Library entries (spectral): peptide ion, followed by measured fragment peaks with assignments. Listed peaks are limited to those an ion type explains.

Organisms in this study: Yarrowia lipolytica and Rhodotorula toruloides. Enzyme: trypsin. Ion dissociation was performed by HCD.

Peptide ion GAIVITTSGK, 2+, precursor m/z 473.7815
606.3445;999 <y6>,
705.4129;930 <y7>,
242.1487;399 <b3>,
493.2608;382 <y5>,
185.1636;196 <internal-IV-CO>,
341.2172;151 <b4>,
392.2129;128 <y4>,
213.1585;125 <internal-IV>,
818.4965;120 <y8>,
291.1652;107 <y3>,
313.2222;66 <a4>,
204.1332;45 <y2>,
214.1538;43 <a3>,
588.3336;38 <y6-H2O>,
409.7520;34 <y8^2>,
129.0649;32 <b2>,
464.7743;30 <parent-H2O^2>,
687.4014;20 <y7-H2O>,
353.2096;18 <y7^2>,
129.1012;18 <y1-H2O>,
454.3016;16 <b5>,
426.3066;14 <a5>,
344.2040;13 <y7-H2O^2>,
147.1117;12 <y1>,
374.2010;12 <y4-H2O>,
303.6757;11 <y6^2>
How sure: confident, 99%

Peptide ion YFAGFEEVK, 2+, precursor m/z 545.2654
779.3934;999 <y7>,
283.1441;689 <a2>,
136.0753;469 <imm Y>,
708.3566;261 <y6>,
311.1393;245 <b2>,
926.4625;230 <y8>,
120.0804;161 <imm F>,
246.1814;49 <y2>,
651.3344;39 <y5>,
147.1124;33 <y1>,
382.1765;33 <b3>,
536.7562;31 <parent-NH3^2>,
504.2657;27 <y4>,
375.2245;22 <y3>,
129.1019;20 <y1-H2O>,
357.2132;19 <y3-H2O>,
463.1824;16 <internal-GFEE>,
191.1176;15 <internal-FA-CO>,
276.1340;14 <internal-FAG>,
219.1129;13 <internal-FA>,
130.0858;12 <y1-NH3>,
405.1754;12 <internal-AGFE>,
463.7323;11 <y8^2>
How sure: confident, 99%

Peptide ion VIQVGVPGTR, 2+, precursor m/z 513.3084
586.3306;999 <y6>,
813.4568;744 <y8>,
685.3987;742 <y7>,
430.2404;684 <y4>,
398.2268;606 <y8-H2O^2>,
341.2176;464 <b3>,
185.1639;453 <a2>,
213.1588;209 <b2>,
407.2319;134 <y8^2>,
796.4312;109 <y8-NH3>,
529.3090;95 <y5>,
200.1385;85 <internal-QV-CO>,
242.1491;79 <internal-IQ>,
228.1334;59 <internal-QV>,
440.2859;54 <b4>,
333.1873;52 <y3>,
497.3040;52 <b5>,
413.2134;50 <y4-NH3>,
384.2232;47 <internal-QVGV>,
463.7745;39 <y9^2>,
175.1181;34 <y1>
How sure: confident, 99%

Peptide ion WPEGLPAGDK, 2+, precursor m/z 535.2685
883.4502;999 <y9>,
526.7552;993 <parent-NH3^2>,
442.2292;953 <y9^2>,
487.2508;653 <y5>,
159.0908;561 <imm W>,
657.3563;439 <y7>,
786.3979;381 <y8>,
147.1118;365 <y1>,
129.1013;246 <y1-H2O>,
130.0853;163 <y1-NH3>,
768.3835;110 <y8-H2O>,
256.1437;71 <a2>
How sure: confident, 99%